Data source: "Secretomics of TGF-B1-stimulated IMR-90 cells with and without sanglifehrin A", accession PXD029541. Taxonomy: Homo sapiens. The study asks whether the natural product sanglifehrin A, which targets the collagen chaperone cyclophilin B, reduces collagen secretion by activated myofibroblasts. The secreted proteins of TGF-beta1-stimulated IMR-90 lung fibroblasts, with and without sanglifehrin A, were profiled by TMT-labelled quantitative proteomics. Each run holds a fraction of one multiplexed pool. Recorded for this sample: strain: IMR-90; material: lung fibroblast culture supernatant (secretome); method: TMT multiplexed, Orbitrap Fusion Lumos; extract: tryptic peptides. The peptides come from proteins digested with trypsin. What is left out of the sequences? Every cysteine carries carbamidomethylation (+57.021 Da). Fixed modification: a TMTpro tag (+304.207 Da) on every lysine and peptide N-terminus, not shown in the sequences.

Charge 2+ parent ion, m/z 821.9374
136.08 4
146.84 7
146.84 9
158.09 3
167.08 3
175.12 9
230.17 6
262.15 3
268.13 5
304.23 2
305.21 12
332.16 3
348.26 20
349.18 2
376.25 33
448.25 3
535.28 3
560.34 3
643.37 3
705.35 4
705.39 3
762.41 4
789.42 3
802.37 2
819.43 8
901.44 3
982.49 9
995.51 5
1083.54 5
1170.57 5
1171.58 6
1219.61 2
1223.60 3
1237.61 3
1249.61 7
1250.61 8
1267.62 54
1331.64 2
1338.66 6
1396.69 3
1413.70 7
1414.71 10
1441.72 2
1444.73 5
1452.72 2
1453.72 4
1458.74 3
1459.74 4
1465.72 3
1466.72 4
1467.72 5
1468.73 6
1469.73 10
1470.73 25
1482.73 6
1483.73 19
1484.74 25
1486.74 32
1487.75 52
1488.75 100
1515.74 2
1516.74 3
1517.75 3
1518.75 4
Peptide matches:
1. APSTYGGGLSVSSR	99%
Modified residues: only the fixed ones
Formula: C64[13C]7H116N18[15N]2O24
Theoretical neutral mass: 1641.8647 Da
Error: -2.7 ppm
Intensity explained: 35%
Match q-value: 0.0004
Source protein: Keratin, type I cytoskeletal 16 (KRT16, P08779)
Residues: 42-55
Neutral mass: 1641.860 Da
Ions assigned: 136.08 (imm(Y)); 158.09 (y1-NH3); 175.12 (y1); 262.15 (y2); 305.21 (tag ion); 332.16 (y3-NH3); 348.26 (a1); 349.18 (y3); 376.25 (b1); 448.25 (y4); 535.28 (y5); 560.34 (b3); 643.37 (b4-H2O); 705.39 (y7); 762.41 (y8); 819.43 (y9); 982.49 (y10); 995.51 (b8); 1083.54 (y11); 1170.57 (y12); 1171.58 (y12 iso1); 1249.61 (y13-H2O); 1250.61 (y13-NH3); 1267.62 (y13)